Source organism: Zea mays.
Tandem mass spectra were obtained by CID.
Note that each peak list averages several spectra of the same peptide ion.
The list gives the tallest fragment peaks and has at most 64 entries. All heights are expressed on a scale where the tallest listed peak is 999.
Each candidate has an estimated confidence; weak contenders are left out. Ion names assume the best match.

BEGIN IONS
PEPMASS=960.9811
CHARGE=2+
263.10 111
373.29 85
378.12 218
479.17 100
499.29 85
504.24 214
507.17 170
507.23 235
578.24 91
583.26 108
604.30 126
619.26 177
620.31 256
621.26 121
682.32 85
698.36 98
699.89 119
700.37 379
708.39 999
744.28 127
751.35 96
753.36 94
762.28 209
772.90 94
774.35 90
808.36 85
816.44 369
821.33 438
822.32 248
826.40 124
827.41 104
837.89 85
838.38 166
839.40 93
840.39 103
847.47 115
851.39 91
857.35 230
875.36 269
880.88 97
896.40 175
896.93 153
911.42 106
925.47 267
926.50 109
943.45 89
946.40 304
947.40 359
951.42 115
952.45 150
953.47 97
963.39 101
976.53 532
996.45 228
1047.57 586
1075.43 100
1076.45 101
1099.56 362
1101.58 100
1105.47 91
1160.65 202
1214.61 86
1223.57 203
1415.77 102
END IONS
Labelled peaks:
y5: 604.30
b7: 698.36
y6: 751.35
b8: 826.40
b8+i: 827.41
y7: 838.38
y7+i: 839.40
b9: 925.47
parent-NH3^2: 952.45
y9: 996.45
y11: 1223.57
Proposed sequence: EALALAEQVSASFNDDLK [very likely]
Share of listed intensity explained: 14% | Cleavages seen: 6 of 17 | Order not shown by the fragments: E1-E7, S10-A11, N14-K18